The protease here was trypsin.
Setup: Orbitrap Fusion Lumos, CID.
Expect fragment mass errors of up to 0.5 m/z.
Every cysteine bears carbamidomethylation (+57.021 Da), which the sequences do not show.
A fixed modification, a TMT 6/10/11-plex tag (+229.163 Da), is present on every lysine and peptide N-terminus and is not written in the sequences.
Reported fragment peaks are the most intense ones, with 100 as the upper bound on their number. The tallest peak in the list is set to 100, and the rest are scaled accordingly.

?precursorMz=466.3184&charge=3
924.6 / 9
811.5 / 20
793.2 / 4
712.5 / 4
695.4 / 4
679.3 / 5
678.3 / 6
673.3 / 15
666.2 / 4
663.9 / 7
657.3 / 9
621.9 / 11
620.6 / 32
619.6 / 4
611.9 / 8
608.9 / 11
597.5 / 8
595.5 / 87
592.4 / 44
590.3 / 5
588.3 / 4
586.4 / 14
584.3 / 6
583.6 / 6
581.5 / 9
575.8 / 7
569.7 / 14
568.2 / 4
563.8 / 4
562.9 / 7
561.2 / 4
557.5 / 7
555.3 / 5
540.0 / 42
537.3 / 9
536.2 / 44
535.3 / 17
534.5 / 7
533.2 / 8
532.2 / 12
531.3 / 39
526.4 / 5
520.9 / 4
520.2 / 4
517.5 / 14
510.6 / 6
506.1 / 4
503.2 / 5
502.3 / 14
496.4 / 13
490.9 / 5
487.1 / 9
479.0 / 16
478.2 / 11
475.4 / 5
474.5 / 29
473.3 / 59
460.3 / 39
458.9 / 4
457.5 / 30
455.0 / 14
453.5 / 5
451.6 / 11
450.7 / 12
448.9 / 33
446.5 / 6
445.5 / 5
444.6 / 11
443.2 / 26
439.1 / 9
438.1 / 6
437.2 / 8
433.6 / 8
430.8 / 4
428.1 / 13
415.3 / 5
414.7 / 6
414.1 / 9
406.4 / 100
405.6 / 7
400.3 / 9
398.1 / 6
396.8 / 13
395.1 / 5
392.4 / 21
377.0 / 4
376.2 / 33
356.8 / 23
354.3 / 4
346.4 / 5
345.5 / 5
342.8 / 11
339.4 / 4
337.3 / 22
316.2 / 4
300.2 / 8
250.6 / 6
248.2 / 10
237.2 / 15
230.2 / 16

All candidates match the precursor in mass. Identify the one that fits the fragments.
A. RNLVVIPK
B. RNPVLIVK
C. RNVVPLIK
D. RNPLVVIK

Choice A, RNLVVIPK.

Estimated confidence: confident, 99%
What each peak is: 237.2 -> y2^2, 356.8 -> b4^2, 376.2 -> y1, 377.0 -> y1 isotope, 406.4 -> b5^2, 460.3 -> precursor-18^3, 473.3 -> y2, 586.4 -> y3, 712.5 -> b4, 811.5 -> b5, 924.6 -> b6